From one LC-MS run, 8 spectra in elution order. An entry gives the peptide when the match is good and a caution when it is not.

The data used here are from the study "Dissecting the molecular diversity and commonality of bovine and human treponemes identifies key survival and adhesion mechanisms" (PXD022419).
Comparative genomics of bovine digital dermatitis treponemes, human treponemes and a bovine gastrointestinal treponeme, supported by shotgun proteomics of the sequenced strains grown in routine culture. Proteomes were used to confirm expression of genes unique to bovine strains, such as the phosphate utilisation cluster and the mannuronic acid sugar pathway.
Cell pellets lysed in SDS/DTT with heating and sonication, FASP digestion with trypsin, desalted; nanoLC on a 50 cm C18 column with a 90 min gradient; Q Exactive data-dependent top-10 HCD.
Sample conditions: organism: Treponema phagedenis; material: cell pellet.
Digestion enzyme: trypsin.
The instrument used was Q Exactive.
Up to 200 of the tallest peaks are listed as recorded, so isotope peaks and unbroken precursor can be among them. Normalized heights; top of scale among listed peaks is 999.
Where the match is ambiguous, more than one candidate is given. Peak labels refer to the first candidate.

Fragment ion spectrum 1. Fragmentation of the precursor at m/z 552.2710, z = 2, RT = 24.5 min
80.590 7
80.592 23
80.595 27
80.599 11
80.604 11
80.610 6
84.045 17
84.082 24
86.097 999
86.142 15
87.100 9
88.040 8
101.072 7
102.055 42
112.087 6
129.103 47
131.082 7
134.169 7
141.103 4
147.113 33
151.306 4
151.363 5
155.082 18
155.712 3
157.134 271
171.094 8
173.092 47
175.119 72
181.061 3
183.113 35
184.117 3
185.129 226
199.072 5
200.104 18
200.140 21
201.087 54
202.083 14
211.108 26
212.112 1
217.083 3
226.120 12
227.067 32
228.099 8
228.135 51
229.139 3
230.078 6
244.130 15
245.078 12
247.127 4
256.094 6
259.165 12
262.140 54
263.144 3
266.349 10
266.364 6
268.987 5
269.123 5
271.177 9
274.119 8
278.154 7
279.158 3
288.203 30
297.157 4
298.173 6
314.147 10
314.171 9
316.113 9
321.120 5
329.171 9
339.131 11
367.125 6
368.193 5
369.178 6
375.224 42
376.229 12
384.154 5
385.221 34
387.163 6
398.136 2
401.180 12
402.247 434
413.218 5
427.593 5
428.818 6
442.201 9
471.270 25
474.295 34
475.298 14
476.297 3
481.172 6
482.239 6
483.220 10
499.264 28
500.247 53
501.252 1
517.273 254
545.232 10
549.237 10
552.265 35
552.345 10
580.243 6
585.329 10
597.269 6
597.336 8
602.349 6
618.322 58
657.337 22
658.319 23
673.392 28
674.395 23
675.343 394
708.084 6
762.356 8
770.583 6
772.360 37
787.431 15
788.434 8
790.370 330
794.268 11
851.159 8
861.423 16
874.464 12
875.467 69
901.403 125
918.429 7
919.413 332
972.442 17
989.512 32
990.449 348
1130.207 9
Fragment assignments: y(1) 175.119, y(2) 288.203, y(3) 402.247, y(4) 517.273, y(5) 618.322, y(6) 675.343, y(7) 790.370, y(8) 919.413, y(9) 990.449, b(2) 185.129, b(3) 314.171, y(2)-NH3 271.177, y(3)-NH3 385.221, y(4)-H2O 499.264, y(4)-NH3 500.247, y(6)-H2O 657.337, y(6)-NH3 658.319, y(6)-H2O++ 329.171, y(7)-H2O 772.360, y(8)-H2O 901.403, y(9)-H2O 972.442, a(2) 157.134, internal-AE-CO 173.092, internal-TN(+0.98)-H2O 199.072, internal-NI-CO 200.140, internal-AE 201.087, internal-N(+0.98)N-CO 202.083, internal-TN(+0.98) 217.083, internal-ED-H2O 227.067, internal-NI 228.135, internal-N(+0.98)N 230.078, internal-ED 245.078, internal-AED 316.113, imm(E-H2O) 84.045, imm(L/I) 86.097, imm(D) 88.040, imm(E) 102.055, imm(R-NH3) 112.087, imm(L/I) isotope 87.100, internal-NI isotope 229.139, y(4)-NH3 isotope 501.252
Interpretation: IAEDGTN(+0.98)NIR (very high, 98%)

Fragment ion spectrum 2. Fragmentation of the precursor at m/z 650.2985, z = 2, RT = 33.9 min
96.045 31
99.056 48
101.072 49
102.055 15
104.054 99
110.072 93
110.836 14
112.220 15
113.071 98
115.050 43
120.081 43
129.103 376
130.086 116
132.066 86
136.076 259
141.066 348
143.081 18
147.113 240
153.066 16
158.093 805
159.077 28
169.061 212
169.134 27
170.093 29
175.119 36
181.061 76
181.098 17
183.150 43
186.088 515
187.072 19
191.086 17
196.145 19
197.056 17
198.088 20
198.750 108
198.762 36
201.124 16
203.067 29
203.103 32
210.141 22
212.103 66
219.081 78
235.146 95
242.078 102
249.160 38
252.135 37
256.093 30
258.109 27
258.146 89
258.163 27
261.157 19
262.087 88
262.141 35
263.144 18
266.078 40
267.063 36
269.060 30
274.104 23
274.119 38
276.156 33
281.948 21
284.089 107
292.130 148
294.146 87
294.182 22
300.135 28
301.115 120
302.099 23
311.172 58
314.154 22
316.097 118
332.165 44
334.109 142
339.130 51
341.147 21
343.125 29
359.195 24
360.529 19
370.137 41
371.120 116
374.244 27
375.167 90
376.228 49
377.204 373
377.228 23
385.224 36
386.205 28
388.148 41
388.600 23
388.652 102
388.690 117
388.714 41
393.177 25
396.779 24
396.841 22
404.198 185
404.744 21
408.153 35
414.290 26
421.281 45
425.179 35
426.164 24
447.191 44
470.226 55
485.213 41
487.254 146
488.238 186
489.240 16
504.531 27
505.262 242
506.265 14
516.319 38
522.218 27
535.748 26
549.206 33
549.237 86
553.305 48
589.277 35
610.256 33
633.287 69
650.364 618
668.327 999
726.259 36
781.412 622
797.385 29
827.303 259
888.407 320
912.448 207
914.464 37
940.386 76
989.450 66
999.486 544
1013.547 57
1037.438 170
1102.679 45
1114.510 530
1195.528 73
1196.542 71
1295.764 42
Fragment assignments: y(1) 147.113, y(2) 276.156, y(3) 377.204, y(4) 505.262, y(5) 668.327, y(6) 781.412, y(7) 912.448, y(8) 999.486, y(9) 1114.510, b(2) 186.088, b(3) 301.115, b(4) 388.148, y(1)-H2O 129.103, y(1)-NH3 130.086, y(2)-H2O 258.146, y(3)-H2O 359.195, y(4)-H2O 487.254, y(4)-NH3 488.238, b(2)-NH3 169.061, b(3)-NH3 284.089, b(4)-H2O 370.137, b(4)-NH3 371.120, a(2) 158.093, internal-AD-CO 159.077, internal-AD 187.072, internal-SM-CO 191.086, internal-DS 203.067, internal-SM 219.081, internal-ADS-H2O 256.093, internal-ADS 274.104, internal-YQ 292.130, internal-SMI-H2O 314.154, internal-DSM-H2O 316.097, internal-SMI 332.165, internal-DSM 334.109, internal-YQT-H2O 375.167, internal-YQT 393.177, internal-DSMI 447.191, internal-IYQT 506.265, internal-YQTE 522.218, imm(Q) 101.072, imm(E) 102.055, imm(M) 104.054, imm(Y) 136.076, y(4)-NH3 isotope 489.240
Interpretation: NADSMIYQTEK (very high, 99%)

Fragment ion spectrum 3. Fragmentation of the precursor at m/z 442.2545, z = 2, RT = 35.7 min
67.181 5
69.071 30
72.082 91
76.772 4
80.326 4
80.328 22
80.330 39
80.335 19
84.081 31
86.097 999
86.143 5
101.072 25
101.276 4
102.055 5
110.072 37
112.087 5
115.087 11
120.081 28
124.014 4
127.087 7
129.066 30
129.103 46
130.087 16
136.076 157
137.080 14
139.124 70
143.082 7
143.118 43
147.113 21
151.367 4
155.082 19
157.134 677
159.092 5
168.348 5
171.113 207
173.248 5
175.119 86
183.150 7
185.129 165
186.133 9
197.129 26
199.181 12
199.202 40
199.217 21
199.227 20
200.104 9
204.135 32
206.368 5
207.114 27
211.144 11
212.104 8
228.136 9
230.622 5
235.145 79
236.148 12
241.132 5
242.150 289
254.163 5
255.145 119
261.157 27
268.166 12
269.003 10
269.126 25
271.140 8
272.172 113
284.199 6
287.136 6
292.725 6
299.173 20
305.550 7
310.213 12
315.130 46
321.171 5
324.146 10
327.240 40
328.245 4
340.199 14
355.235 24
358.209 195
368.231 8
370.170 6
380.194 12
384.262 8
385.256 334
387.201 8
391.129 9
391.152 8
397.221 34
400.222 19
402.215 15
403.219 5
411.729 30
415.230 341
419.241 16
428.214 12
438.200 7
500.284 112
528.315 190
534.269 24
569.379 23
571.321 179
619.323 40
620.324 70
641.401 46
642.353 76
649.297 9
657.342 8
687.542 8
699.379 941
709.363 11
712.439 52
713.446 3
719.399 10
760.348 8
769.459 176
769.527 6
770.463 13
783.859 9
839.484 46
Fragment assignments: y(1) 175.119, y(2) 272.172, y(3) 385.256, y(4) 500.284, y(5) 571.321, y(6) 642.353, y(7) 699.379, b(2) 185.129, b(3) 242.150, y(2)-H2O 254.163, y(2)-NH3 255.145, y(3)-NH3 368.231, a(2) 157.134, internal-GA-CO 101.072, internal-AA-CO 115.087, internal-GA 129.066, internal-AA 143.082, internal-LG-CO 143.118, internal-LG 171.113, internal-IP-CO 183.150, internal-GAA 200.104, internal-IP 211.144, internal-GAAD 315.130, imm(L/I) 86.097, imm(R-NH3) 112.087, b(2) isotope 186.133
Interpretation: ALGAADIPR (very high, 99%)

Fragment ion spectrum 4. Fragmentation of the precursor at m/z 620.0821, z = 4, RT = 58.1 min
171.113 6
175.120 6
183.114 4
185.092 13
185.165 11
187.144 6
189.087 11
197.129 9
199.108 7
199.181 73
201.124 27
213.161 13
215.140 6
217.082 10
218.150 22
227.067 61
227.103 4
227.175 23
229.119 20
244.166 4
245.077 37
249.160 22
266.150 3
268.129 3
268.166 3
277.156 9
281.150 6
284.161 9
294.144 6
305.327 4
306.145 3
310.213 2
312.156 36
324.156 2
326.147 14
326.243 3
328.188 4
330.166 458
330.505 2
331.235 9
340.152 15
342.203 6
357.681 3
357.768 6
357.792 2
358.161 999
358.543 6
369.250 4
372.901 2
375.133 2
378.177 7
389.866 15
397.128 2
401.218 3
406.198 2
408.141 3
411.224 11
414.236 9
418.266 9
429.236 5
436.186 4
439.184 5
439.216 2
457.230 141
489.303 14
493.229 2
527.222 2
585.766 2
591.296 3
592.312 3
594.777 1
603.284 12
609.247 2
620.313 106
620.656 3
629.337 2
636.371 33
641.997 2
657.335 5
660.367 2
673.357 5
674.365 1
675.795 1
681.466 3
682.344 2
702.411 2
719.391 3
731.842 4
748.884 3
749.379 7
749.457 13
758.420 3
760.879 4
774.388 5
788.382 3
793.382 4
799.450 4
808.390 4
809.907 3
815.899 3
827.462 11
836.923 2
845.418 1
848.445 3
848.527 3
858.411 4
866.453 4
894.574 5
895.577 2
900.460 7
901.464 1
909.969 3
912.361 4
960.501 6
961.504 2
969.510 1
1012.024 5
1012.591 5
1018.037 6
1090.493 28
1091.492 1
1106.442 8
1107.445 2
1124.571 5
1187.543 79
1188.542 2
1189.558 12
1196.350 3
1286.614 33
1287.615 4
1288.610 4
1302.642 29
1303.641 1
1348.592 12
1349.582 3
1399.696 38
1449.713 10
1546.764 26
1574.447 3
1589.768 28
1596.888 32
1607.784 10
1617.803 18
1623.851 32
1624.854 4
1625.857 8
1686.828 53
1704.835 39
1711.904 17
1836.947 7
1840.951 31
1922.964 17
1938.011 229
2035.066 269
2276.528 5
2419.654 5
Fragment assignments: y(2) 218.150, y(3) 331.235, y(4) 418.266, y(5) 489.303, y(6) 636.371, y(7) 749.457, y(8) 848.527, y(15) 1596.888, y(16) 1711.904, y(17) 1840.951, y(18) 1938.011, y(18)++ 969.510, y(19) 2035.066, y(19)++ 1018.037, b(2) 227.175, b(3) 342.203, y(2)-NH3 201.124, y(18)-H2O++ 960.501, b(14)-H2O++ 748.884, a(2) 199.181, internal-PSV-H2O 266.150, internal-PSV 284.161, internal-FAS 306.145, internal-IDT-H2O 312.156, internal-PPE 324.156, internal-DVL 328.188, internal-IDT 330.166, internal-PPEN(+0.98) 439.184
Interpretation: IIDTPPEN(+0.98)GHRPSVDVLFASIAK (low, 40%)

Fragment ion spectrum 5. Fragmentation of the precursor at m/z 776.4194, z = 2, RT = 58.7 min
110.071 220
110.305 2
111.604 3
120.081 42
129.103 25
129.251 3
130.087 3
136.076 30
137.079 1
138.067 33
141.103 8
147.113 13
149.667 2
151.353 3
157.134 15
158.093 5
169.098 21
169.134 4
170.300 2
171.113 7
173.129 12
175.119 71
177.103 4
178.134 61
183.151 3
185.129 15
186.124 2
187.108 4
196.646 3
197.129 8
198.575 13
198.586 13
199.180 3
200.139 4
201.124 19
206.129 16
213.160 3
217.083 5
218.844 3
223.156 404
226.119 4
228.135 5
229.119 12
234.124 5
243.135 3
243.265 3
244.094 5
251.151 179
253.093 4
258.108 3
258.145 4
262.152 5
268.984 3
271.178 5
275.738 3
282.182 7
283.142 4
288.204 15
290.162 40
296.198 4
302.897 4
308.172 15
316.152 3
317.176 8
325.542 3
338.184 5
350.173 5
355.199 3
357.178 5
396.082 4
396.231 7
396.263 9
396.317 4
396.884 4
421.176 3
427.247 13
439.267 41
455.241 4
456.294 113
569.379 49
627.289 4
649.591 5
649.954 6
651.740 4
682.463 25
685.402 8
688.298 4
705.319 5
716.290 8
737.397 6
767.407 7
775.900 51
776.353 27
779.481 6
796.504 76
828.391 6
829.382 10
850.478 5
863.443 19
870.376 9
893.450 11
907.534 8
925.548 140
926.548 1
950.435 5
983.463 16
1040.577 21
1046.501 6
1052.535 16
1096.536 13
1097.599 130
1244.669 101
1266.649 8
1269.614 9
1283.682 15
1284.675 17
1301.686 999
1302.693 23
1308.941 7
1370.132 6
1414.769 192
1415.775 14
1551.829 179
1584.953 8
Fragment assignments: y(5) 456.294, y(6) 569.379, y(7) 682.463, y(8) 796.504, y(9) 925.548, y(10) 1040.577, y(11) 1097.599, y(12) 1244.669, y(13) 1301.686, y(14) 1414.769, b(2) 251.151, b(3) 308.172, b(4) 455.241, b(6) 627.289, b(8) 870.376, b(9) 983.463, b(10) 1096.536, y(8)-NH3 779.481, y(9)-H2O 907.534, y(13)-H2O 1283.682, y(13)-NH3 1284.675, b(3)-H2O 290.162, a(2) 223.156, a(4) 427.247, prec-H2O++ 767.407, prec 1551.829, internal-PA-CO 141.103, internal-AL-CO 157.134, internal-PA 169.098, internal-IG 171.113, internal-AL 185.129, internal-NL 228.135, internal-EN 244.094, internal-LPA 282.182, internal-ENL 357.178, imm(H) 110.071, imm(F) 120.081, y(9) isotope 926.548, y(13) isotope 1302.693, y(14) isotope 1415.775
Interpretation: HIGFGDENLLPALGV (high, 90%)

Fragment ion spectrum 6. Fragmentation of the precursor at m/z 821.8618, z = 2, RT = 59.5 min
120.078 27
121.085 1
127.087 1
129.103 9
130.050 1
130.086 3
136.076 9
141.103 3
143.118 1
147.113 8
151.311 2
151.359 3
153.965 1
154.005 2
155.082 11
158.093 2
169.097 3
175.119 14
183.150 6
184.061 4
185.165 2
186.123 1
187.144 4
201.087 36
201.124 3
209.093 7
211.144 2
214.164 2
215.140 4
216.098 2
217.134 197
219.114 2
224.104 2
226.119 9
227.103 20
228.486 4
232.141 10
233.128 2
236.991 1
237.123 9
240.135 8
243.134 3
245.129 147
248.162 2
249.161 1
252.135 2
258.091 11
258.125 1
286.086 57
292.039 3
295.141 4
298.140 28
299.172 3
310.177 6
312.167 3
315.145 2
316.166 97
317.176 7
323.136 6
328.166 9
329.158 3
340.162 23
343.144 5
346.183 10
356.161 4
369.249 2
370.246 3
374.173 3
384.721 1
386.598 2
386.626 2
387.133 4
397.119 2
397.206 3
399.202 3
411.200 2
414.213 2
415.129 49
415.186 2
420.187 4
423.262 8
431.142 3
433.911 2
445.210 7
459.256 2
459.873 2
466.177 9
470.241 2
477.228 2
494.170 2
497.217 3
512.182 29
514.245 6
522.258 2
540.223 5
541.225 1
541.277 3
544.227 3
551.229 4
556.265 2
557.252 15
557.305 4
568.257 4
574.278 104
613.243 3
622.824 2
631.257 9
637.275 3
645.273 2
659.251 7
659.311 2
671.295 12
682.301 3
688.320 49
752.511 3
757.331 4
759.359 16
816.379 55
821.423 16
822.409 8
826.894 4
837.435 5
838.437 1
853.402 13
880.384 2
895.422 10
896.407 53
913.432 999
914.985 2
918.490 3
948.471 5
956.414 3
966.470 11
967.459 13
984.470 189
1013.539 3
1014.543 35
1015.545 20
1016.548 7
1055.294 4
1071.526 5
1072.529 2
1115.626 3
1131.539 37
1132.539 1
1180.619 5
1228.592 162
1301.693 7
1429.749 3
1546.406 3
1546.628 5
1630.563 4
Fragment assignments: y(1) 175.119, y(2) 232.141, y(3) 346.183, y(4) 477.228, y(5) 574.278, y(6) 688.320, y(7) 759.359, y(8) 816.379, y(9) 913.432, y(10) 984.470, y(11) 1131.539, y(12) 1228.592, b(3) 286.086, b(4) 415.129, b(5) 512.182, b(6) 659.251, y(1)-NH3 158.093, y(3)-NH3 329.158, y(5)-NH3 557.252, y(6)-NH3 671.295, y(9)-NH3 896.407, b(4)-H2O 397.119, b(5)-H2O 494.170, a(3) 258.091, a(4) 387.133, a(6) 631.257, internal-PG-CO 127.087, internal-AP-CO 141.103, internal-PG 155.082, internal-AP 169.097, internal-AE 201.087, internal-EP-H2O 209.093, internal-PF-CO 217.134, internal-FA 219.114, internal-APG 226.119, internal-EP 227.103, internal-PF 245.129, internal-AEP 298.140, internal-PFA 316.166, internal-PGAN 340.162, internal-NPM 343.144, internal-EPF-H2O 356.161, internal-EPF 374.173, internal-AEPF 445.210, internal-PFAPG 470.241, internal-PFAPGA 541.277, internal-PGANPM 568.257, y(11) isotope 1132.539
Interpretation: C(+39.99)AAEPFAPGANPMNGR (moderate, 70%)

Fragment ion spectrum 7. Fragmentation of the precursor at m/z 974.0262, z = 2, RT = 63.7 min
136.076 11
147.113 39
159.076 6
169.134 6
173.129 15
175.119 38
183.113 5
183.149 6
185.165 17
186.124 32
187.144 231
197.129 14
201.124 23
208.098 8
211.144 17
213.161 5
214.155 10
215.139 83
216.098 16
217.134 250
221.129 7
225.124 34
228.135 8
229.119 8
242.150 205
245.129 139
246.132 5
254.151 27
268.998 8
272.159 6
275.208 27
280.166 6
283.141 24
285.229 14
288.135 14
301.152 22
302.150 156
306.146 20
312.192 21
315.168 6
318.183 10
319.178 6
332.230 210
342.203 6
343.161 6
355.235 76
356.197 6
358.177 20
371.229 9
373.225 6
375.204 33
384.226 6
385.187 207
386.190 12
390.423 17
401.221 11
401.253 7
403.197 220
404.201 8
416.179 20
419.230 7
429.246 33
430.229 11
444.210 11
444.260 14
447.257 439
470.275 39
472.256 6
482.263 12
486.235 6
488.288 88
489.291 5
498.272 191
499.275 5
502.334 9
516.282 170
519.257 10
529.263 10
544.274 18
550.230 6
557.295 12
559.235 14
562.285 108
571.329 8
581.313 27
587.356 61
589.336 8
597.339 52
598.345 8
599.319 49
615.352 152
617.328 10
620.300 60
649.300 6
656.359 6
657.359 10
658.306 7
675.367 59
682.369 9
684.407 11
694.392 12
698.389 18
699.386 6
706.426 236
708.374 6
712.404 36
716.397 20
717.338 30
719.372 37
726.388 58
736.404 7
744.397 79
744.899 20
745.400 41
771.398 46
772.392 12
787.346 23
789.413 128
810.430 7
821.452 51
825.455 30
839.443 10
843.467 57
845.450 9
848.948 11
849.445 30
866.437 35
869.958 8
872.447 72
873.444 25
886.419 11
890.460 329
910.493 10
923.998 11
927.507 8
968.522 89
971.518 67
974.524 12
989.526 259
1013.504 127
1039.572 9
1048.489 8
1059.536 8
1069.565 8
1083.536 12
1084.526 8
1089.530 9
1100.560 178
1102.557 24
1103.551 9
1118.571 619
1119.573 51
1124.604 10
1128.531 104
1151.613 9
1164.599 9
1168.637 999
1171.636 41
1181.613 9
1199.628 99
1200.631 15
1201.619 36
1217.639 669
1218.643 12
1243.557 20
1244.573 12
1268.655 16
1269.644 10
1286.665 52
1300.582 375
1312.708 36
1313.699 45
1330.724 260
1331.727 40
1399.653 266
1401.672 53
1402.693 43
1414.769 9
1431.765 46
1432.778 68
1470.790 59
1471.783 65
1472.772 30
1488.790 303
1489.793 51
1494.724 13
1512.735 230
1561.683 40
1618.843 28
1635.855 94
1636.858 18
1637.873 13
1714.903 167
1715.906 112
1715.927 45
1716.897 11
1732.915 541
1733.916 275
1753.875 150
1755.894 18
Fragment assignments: y(1) 147.113, y(2) 275.208, y(3) 332.230, y(4) 447.257, y(5) 562.285, y(6) 675.367, y(7) 789.413, y(8) 890.460, y(9) 989.526, y(10) 1118.571, y(11) 1217.639, y(12) 1330.724, y(13) 1431.765, y(14) 1488.790, y(15) 1635.855, y(16) 1732.915, b(2) 215.139, b(3) 312.192, b(5) 516.282, b(6) 617.328, y(4)-H2O 429.246, y(4)-NH3 430.229, y(5)-H2O 544.274, y(6)-H2O 657.359, y(7)-H2O 771.398, y(8)-H2O 872.447, y(9)-H2O 971.518, y(10)-H2O 1100.560, y(11)-H2O 1199.628, y(12)-H2O 1312.708, y(12)-NH3 1313.699, y(14)-H2O 1470.790, y(15)-NH3 1618.843, y(16)-H2O 1714.903, b(2)-H2O 197.129, b(5)-H2O 498.272, b(6)-H2O 599.319, b(7)-H2O 712.404, a(2) 187.144, a(5) 488.288, a(6) 589.336, internal-GT 159.076, internal-VT-CO 173.129, internal-VT-H2O 183.113, internal-LP-CO 183.149, internal-LV-CO 185.165, internal-GK 186.124, internal-VT 201.124, internal-LP 211.144, internal-LV 213.161, internal-TN 216.098, internal-PF-CO 217.134, internal-NL 228.135, internal-VE 229.119, internal-PF 245.129, internal-GTL-H2O 254.151, internal-GTL 272.159, internal-FGT-H2O 288.135, internal-N(+0.98)GK 301.152, internal-PFG 302.150, internal-FGT 306.146, internal-VTN 315.168, internal-LVE 342.203, internal-NLD 343.161, internal-GTLV 371.229, internal-PFGT 403.197, internal-DN(+0.98)GK 416.179, internal-FGTL 419.230, internal-EVTN 444.210, internal-PFGTLV 615.352, internal-PF isotope 246.132, internal-PFGT isotope 404.201, a(5) isotope 489.291, b(5)-H2O isotope 499.275, y(8)-H2O isotope 873.444, y(10) isotope 1119.573, y(11)-H2O isotope 1200.631, y(11) isotope 1218.643, y(12) isotope 1331.727, y(13) isotope 1432.778, y(14)-H2O isotope 1471.783, y(14) isotope 1489.793, y(15) isotope 1636.858, y(15) 2nd isotope 1637.873, y(16)-H2O isotope 1715.906, y(16)-H2O 2nd isotope 1716.897, y(16) isotope 1733.916
Interpretation: TLPFGTLVEVTNLDN(+0.98)GKK (very high, 99%)

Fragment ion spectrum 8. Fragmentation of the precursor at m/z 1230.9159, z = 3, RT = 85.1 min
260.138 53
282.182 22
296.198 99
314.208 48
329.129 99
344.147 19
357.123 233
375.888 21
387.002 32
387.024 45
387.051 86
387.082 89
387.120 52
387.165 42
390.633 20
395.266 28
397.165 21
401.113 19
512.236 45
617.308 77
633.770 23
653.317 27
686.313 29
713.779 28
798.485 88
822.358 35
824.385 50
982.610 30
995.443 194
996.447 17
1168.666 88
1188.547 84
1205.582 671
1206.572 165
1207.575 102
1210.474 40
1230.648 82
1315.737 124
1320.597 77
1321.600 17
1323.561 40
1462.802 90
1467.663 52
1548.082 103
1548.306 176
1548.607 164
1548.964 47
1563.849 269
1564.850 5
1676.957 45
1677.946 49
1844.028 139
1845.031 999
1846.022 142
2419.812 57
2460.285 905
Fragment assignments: y(5) 653.317, y(7) 824.385, y(9) 995.443, y(11) 1205.582, y(12) 1320.597, y(13) 1467.663, b(3) 314.208, y(11)-NH3 1188.547, b(3)-H2O 296.198, b(4)-H2O 395.266, internal-VED 344.147, internal-NGNT 387.165, y(9) isotope 996.447, y(12) isotope 1321.600
Interpretation: LISVEDVEYILSSHYNETEFDPLGNGNTEFEK selected as M+2 (low, 60%)